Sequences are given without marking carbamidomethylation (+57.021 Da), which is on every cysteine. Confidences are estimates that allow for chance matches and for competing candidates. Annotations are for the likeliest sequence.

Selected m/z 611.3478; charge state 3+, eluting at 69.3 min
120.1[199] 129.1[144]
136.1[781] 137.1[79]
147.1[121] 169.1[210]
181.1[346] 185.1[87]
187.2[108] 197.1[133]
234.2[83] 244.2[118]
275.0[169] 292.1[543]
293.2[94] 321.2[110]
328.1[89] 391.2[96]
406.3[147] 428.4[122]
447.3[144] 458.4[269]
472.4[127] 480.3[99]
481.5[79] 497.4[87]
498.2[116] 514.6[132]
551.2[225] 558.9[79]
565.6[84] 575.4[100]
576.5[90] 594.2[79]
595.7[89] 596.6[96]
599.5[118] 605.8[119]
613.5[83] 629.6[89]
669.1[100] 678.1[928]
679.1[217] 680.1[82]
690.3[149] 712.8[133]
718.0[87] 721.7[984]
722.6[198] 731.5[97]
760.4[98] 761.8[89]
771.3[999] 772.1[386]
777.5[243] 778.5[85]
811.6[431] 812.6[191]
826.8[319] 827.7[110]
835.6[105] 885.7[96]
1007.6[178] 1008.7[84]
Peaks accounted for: 147.1 [y1]; 234.2 [y2]; 321.2 [y3]; 731.5 [y7]; 629.6 [y12^2+]; 678.1 [y13^2+]; 721.7 [y14^2+]; 771.3 [y15^2+]; 514.6 [y15^3+]; 292.1 [b2]; 391.2 [b3]; 575.4 [b5]; 129.1 [y1-H2O]; 275.0 [b2-NH3]; 551.2 [b10^2+ or y16-H2O^3+]; 136.1 [Imm-Y]
Proposed sequence: YQVSPSGLLRPSLLSSK [confident]
Modified residues: none
Calculated monoisotopic mass: 1831.0203 Da
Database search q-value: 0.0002
From protein: Selenide, water dikinase (TGME49_280560, A0A125YUJ3)
Position in protein: 597-613
Protein's organism: Toxoplasma gondii
Order not fixed by the main ion series: Y1-Q2, S6-R10, P11-L14

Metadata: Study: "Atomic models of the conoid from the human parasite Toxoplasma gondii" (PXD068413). The sample analysed here came from Toxoplasma gondii. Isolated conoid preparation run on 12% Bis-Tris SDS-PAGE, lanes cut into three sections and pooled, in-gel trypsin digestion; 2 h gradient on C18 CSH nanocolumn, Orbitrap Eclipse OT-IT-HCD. Proteins were subjected to digestion with trypsin. The instrument in this experiment was Orbitrap Eclipse. Fragment tolerance: 0.5 m/z.